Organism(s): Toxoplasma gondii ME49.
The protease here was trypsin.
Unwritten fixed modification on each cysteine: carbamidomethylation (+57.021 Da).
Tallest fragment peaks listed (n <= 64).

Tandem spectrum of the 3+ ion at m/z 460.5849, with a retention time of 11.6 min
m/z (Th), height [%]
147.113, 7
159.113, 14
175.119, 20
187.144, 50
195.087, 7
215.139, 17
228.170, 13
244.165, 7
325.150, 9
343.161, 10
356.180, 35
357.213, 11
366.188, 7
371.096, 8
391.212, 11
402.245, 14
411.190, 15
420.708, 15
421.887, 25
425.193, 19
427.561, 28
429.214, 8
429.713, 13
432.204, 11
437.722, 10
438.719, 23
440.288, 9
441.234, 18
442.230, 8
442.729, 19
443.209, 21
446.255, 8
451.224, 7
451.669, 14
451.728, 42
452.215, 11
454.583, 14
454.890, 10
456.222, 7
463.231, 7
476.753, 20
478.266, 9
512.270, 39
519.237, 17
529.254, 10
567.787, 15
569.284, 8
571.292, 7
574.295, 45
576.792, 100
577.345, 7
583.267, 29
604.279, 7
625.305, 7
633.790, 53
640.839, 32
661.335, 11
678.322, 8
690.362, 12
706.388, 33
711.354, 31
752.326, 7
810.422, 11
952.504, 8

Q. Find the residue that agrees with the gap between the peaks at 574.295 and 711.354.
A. The peaks are 137.059 apart, matching histidine (H) with residue mass 137.059.

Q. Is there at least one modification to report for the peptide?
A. None.

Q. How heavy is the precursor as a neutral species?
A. The m/z less the proton mass (1.00728), all multiplied by 3, is 1378.733 Da.

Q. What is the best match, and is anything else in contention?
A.
* VKEAAAVHGDNLR 99%

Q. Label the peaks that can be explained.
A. 576.792 y11^2; 574.295 y5; 512.270 y10^2; 356.180 y6^2; 640.839 y12^2; 711.354 y6; 427.561 y12^3; 476.753 y9^2; 175.119 y1; 441.234 y8^2; 567.787 y11-H2O^2; 402.245 y3; 454.583 parent-H2O^3; 228.170 b2; 810.422 y7; 357.213 b3; 343.161 int. DNL; 952.504 y9